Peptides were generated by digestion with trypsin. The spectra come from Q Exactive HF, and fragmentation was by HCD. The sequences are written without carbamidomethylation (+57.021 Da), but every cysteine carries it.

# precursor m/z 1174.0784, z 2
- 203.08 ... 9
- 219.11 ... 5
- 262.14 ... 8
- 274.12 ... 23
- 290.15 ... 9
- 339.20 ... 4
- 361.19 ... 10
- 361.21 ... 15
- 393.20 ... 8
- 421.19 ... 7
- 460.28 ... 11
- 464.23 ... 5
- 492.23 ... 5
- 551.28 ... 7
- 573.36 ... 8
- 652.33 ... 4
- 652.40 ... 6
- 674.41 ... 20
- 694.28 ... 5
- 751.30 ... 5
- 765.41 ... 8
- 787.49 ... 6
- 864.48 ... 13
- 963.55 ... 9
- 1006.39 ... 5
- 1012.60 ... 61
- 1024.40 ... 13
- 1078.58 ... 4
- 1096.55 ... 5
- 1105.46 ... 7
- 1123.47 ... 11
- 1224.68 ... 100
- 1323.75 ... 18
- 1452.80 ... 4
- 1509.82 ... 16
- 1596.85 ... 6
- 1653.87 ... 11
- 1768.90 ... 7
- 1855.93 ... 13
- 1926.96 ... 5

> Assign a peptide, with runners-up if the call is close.
  MAAFASDGSGEVPDPQITLVVDK: very high, 99%

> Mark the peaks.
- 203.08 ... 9 b2
- 219.11 ... 5 int(AF)
- 262.14 ... 8 y2
- 274.12 ... 23 b3
- 290.15 ... 9 int(AAF)
- 339.20 ... 4 int(PQI)
- 361.19 ... 10 int(AAFA)
- 361.21 ... 15 y3
- 393.20 ... 8 a4
- 421.19 ... 7 b4
- 460.28 ... 11 y4
- 464.23 ... 5 a5
- 492.23 ... 5 b5
- 551.28 ... 7 int(PDPQI)
- 573.36 ... 8 y5
- 652.33 ... 4 int(PDPQIT)
- 652.40 ... 6 int(PQITLV)
- 674.41 ... 20 y6
- 694.28 ... 5 b7
- 751.30 ... 5 none
- 765.41 ... 8 none
- 787.49 ... 6 y7
- 864.48 ... 13 none
- 963.55 ... 9 none
- 1006.39 ... 5 b11-H2O
- 1012.60 ... 61 y9
- 1024.40 ... 13 b11
- 1078.58 ... 4 none
- 1096.55 ... 5 none
- 1105.46 ... 7 b12-H2O
- 1123.47 ... 11 b12
- 1224.68 ... 100 y11
- 1323.75 ... 18 y12
- 1452.80 ... 4 y13
- 1509.82 ... 16 y14
- 1596.85 ... 6 y15
- 1653.87 ... 11 y16
- 1768.90 ... 7 y17
- 1855.93 ... 13 y18
- 1926.96 ... 5 y19